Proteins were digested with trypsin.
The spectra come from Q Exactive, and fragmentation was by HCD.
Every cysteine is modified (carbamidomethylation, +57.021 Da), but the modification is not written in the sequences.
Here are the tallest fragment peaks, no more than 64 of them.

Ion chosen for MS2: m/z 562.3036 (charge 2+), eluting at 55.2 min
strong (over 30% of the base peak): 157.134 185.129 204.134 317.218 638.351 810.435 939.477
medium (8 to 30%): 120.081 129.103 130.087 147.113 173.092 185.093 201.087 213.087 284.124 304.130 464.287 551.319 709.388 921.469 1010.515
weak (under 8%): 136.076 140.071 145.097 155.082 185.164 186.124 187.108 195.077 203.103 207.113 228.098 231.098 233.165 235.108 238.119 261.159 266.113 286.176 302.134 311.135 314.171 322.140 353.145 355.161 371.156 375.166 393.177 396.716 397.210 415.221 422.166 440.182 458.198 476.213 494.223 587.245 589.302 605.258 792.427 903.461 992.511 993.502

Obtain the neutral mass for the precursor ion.
In daltons, 1122.593, from (m/z − 1.00728) × 2.

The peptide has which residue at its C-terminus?
K (lysine).

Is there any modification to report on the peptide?
Negative.

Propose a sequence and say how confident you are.
LAETASSFLGK, confident, 99%

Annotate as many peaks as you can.
120.081: immonium F
129.103: y1-H2O
130.087: y1-NH3
145.097: int TA-CO
147.113: y1
155.082: int TA-H2O
157.134: a2
173.092: int TA
185.129: b2
186.124: y2-H2O
187.108: y2-NH3
201.087: int AE
203.103: int ET-CO
204.134: y2
207.113: int SF-CO
213.087: int ET-H2O
231.098: int ET
233.165: int FL-CO
235.108: int SF
261.159: int FL
284.124: int AET-H2O
286.176: a3
302.134: int AET
304.130: int SSF-H2O
314.171: b3
317.218: y3
322.140: int SSF
393.177: int ASSF
396.716: y8-H2O^2
397.210: b4-H2O
415.221: b4
464.287: y4
551.319: y5
638.351: y6
709.388: y7
792.427: y8-H2O
810.435: y8
921.469: y9-H2O
939.477: y9
992.511: y10-H2O
1010.515: y10

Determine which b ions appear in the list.
b2, b3 and b4.